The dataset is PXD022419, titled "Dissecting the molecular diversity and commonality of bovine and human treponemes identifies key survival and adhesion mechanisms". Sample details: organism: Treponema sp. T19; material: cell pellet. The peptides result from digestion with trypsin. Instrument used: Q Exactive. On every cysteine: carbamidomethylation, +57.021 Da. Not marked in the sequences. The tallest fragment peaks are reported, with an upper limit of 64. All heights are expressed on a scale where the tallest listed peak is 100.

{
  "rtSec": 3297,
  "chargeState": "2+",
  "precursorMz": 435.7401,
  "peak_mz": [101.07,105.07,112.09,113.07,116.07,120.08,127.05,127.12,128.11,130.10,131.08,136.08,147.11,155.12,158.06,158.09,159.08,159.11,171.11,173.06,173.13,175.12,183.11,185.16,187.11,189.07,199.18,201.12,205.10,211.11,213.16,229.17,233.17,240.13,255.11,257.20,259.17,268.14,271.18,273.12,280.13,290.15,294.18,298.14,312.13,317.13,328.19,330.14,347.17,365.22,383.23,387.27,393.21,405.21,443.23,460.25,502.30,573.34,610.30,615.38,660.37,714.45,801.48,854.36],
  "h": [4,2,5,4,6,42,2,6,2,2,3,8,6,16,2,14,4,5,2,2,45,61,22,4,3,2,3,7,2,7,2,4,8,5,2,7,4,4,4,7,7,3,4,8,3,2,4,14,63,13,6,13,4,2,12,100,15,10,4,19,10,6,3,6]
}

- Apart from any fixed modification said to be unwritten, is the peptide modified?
  Yes (cyclisation to pyroglutamate on the N-terminus).

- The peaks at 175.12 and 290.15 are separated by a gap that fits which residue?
  The spacing comes out at 115.03. That corresponds to aspartate (D), residue mass 115.03.

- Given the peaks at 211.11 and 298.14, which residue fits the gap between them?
  A gap of 87.03 fits serine (S), residue mass 87.03.

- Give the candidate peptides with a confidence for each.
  {"(-17.03)-QVSILGDR": "very strong"}

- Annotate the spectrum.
  imm Q 101.07 | imm R-NH3 112.09 | y1-NH3 158.09 | internal VS-CO 159.11 | internal LG 171.11 | internal GD 173.06 | internal SI-CO 173.13 | y1 175.12 | a2 183.11 | internal VS 187.11 | internal SI 201.12 | b2 211.11 | y2-NH3 273.12 | b3-H2O 280.13 | y2 290.15 | b3 298.14 | y3-NH3 330.14 | y3 347.17 | b4-H2O 393.21 | y4-NH3 443.23 | y4 460.25 | y5 573.34 | y6 660.37

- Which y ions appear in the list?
  y1, y2, y3, y4, y5 and y6.

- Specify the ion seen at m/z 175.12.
  m/z 175.12, ion y1, the last residue (R), charge 1+.

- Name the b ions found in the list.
  b2 and b3.